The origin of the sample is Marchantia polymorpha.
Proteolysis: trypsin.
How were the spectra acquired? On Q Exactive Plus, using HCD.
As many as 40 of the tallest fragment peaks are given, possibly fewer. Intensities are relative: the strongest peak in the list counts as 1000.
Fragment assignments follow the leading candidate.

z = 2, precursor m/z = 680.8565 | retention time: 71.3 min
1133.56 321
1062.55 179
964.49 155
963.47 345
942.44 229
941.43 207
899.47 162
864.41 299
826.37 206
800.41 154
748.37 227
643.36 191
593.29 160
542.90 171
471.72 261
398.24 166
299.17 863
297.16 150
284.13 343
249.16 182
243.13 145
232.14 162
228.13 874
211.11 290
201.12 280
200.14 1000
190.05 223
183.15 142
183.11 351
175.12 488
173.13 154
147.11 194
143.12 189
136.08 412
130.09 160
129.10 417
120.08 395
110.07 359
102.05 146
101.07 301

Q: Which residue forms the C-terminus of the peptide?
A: K, lysine.

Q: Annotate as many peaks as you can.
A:
imm(E) 102.05
y1-H2O 129.10
y1-NH3 130.09
y1 147.11
a2 200.14
b2-NH3 211.11
b2 228.13
b3 299.17
b4 398.24
y5 593.29
y8-CH4SO 800.41
y8 864.41
y9-CH4SO 899.47
y9 963.47
y10 1062.55
y11 1133.56

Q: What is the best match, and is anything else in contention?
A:
- NLAVVDGVVEAM(ox)K, probability 0.90

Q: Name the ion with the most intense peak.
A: m/z 200.14 corresponds to a2, i.e. the first 2 residues (NL), charge 1+, minus CO.

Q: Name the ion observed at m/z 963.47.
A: What appears at m/z 963.47 is y9, namely the last 9 residues (VDGVVEAMK), charge 1+.